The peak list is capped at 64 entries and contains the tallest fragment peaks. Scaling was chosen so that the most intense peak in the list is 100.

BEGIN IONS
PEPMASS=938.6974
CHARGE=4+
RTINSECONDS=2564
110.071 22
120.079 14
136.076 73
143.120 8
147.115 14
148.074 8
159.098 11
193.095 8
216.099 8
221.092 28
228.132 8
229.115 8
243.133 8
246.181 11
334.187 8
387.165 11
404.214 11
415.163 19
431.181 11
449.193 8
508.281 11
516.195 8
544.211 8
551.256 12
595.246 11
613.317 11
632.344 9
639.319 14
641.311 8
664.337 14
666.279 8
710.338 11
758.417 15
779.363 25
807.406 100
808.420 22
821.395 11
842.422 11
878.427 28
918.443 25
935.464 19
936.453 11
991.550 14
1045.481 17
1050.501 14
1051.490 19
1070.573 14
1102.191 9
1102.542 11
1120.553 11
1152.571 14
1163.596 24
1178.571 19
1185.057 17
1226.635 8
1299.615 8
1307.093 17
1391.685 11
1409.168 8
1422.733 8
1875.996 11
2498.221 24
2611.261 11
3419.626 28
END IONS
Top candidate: YGLDDDTVDFIGHALALHKDDNYLDQPAMDFVK
ID confidence: 90%
Calculated mass: 3750.7512 Da; Precursor error: +2.5 ppm; Cleavages seen: 12 of 32; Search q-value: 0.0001; Taxon: Actinidia chinensis; Order taken from the database: Y1-G2, L3-F10, G12-H13, A14-Y23, P27-A28, D30-F31
Annotation: y1 at 147.12; y2 at 246.18; y4 at 508.28; y5 at 639.32; y7 at 807.41; y7(2+) at 404.21; y8 at 935.46; y9 at 1050.50; y10 at 1163.60; y20(2+) at 1152.57; y22 at 2498.22; y23 at 2611.26; b2 at 221.09; b25(2+) at 1409.17; y8-NH3 at 918.44; y18-H2O(2+) at 1051.49; a2 at 193.10; int. PAMD at 415.16; int. DDTV at 431.18; immonium H at 110.07; immonium F at 120.08; immonium Y at 136.08

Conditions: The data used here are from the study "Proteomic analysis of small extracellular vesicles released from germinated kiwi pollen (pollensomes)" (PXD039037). The biological material was derived from Actinidia chinensis. Conditions of this sample: material: extracellular vesicles from pollen; treatment: germinated pollen; medium: germination medium (10% sucrose, boric acid, calcium nitrate). Proteolysis was carried out with trypsin. MS used: TripleTOF 6600.